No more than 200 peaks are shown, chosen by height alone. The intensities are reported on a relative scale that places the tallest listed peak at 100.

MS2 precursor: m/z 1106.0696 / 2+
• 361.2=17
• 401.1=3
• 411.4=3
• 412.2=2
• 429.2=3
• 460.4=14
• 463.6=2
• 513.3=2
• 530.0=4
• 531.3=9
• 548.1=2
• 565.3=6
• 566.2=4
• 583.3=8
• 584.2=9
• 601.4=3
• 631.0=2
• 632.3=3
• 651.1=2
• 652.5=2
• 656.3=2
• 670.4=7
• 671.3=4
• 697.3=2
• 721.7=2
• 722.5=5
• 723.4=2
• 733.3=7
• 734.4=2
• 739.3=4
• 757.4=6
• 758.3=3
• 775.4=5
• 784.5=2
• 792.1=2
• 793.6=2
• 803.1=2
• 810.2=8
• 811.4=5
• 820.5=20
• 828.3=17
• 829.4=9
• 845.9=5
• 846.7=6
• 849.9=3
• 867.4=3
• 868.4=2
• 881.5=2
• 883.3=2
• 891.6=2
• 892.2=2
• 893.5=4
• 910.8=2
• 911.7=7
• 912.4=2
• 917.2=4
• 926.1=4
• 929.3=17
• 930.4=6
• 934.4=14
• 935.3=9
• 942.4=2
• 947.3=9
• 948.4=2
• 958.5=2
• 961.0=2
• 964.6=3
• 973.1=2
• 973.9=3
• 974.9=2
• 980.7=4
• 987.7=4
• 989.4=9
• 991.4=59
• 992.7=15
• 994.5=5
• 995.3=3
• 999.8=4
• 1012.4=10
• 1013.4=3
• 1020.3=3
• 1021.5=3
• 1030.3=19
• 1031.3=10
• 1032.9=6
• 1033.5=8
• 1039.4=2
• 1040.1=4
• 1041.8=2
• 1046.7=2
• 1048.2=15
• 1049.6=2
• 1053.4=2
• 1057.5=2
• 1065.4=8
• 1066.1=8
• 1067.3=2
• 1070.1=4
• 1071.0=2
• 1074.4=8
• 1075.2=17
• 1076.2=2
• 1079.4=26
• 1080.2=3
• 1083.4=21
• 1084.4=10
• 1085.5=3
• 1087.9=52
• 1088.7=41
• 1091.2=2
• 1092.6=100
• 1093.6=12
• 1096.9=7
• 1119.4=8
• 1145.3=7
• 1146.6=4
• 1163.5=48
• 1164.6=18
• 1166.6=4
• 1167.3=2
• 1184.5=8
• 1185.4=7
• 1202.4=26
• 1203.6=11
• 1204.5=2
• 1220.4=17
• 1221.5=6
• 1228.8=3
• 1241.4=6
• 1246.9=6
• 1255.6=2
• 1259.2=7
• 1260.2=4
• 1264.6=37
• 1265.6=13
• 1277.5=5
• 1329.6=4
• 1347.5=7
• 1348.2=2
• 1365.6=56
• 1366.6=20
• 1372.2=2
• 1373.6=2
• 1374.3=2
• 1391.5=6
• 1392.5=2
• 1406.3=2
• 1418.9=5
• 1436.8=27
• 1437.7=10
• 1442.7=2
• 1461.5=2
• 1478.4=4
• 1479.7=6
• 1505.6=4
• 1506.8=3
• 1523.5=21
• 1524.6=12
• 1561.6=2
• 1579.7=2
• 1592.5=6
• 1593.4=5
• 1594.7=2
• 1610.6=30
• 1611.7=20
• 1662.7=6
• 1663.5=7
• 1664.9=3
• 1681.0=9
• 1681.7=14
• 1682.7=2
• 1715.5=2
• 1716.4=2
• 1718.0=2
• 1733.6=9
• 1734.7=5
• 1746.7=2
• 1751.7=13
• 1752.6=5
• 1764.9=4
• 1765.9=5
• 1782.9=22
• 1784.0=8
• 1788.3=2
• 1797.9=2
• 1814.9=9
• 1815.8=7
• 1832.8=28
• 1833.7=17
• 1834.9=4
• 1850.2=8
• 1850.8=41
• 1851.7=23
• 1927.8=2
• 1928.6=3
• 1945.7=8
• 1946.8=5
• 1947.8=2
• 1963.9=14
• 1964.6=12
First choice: NTGGVTASSATTATGNSTTAVLTK 0.99
PTMs: none; Molecular formula: C89H155N27O38; Theoretical neutral mass: 2210.1026 Da; Precursor mass error: +10.0 ppm; Share of listed intensity explained: 59%; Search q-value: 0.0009; Order not shown by the fragments: N1-V5, T23-K24
Labelled peaks:
y3 361.2
a5 401.1
b5 429.2
y4 460.4
y5 531.3
b7-NH3 584.2
y6 632.3
b8-H2O 670.4
y7 733.3
y7 M+1 734.4
b9-H2O 757.4
b9 775.4
y8 820.5
b10-H2O 828.3
b11-H2O 929.3
y9 934.4
y9 M+1 935.3
b11 947.3
b11 M+1 948.4
y10 991.4
b12-H2O 1030.3
b12 1048.2
y11-H2O 1074.4
y11 1092.6
y11 M+1 1093.6
b13 1119.4
y12 1163.5
y12 M+1 1164.6
b14-H2O 1202.4
b14-H2O M+1 1203.6
b14 1220.4
b14 M+1 1221.5
y13 1264.6
y13 M+1 1265.6
b15 1277.5
y14 1365.6
y14 M+1 1366.6
b16 1391.5
b16 M+1 1392.5
y15 1436.8
y15 M+1 1437.7
b17-NH3 1461.5
b17 1478.4
y16 1523.5
y16 M+1 1524.6
b18-H2O 1561.6
b18 1579.7
y17 1610.6
y17 M+1 1611.7
b19-H2O 1662.7
y18 1681.7
y18 M+1 1682.7
b20-H2O 1733.6
b20 1751.7
b20 M+1 1752.6
y19 1782.9
y19 M+1 1784.0
b21-H2O 1832.8
b21-H2O M+1 1833.7
b21 1850.8
b21 M+1 1851.7
b22-H2O 1945.7
b22 1963.9

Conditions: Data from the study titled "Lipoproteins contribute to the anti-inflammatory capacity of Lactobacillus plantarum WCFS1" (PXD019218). The sample material stems from Lactiplantibacillus plantarum WCFS1. Lactobacillus plantarum WCFS1 wild type and its lgt (prolipoprotein diacylglyceryl transferase) deletion mutant were compared by proteomics of culture supernatant proteins. The aim was to see how loss of lipoprotein acylation changes the secreted proteins, including release of lipoproteins. Culture supernatant proteins TCA-precipitated, SDS-PAGE, five gel slices per sample, in-gel trypsin digestion, C18 cleanup, nanoLC (EASY-nLC) on LTQ Orbitrap XL, label-free quantitation. Experimental condition: strain: WCFS1; material: culture supernatant proteins; medium: chemically defined medium; extract: TCA precipitation, SDS-PAGE gel slices; genotype: lgt deletion mutant; fraction: gel slice 5. Proteolysis: trypsin. MS2 fragmentation method: CID. Expect fragment mass errors of up to 0.5 m/z.